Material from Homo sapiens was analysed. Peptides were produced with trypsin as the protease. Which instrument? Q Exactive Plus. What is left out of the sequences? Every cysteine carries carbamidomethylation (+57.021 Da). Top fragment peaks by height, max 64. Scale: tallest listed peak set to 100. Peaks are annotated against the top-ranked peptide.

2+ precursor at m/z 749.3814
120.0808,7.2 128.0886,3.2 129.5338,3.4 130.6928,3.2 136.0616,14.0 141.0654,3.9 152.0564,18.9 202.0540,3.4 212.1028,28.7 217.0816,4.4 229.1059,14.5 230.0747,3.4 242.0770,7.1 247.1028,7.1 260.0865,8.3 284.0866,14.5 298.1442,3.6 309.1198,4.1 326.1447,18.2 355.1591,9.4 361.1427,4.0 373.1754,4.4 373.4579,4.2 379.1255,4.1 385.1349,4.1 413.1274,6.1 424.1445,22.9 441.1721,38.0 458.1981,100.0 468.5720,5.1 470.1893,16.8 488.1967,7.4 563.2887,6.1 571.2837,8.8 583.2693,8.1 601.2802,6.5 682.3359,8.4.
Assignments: y2 +NN at 247.1028 | y3 +N at 361.1427 | y4 +P at 458.1981 | y5 +L at 571.2837 | b3 +DGS at 260.0865 | b5 +ID at 488.1967 | b6 +L at 601.2802 | y2-NH3 at 230.0747 | y4-NH3 at 441.1721 | b3-H2O at 242.0770 | b4-H2O at 355.1591 | b5-H2O at 470.1893 | b6-H2O at 583.2693 | b7-H2O at 682.3359 | int(PN) at 212.1028 | int(PNN) at 326.1447
Likeliest peptide: DGSIDLVINLPNNN, probability 0.99
Elemental formula: C63H104N18O24
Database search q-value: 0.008
From protein: Carbamoyl-phosphate synthase [ammonia], mitochondrial (CPS1, P31327)
Protein's organism: Homo sapiens
Cleavage: one end was not made by the enzyme
Order not shown by the fragments: D1-S3, I4-D5, V7-N9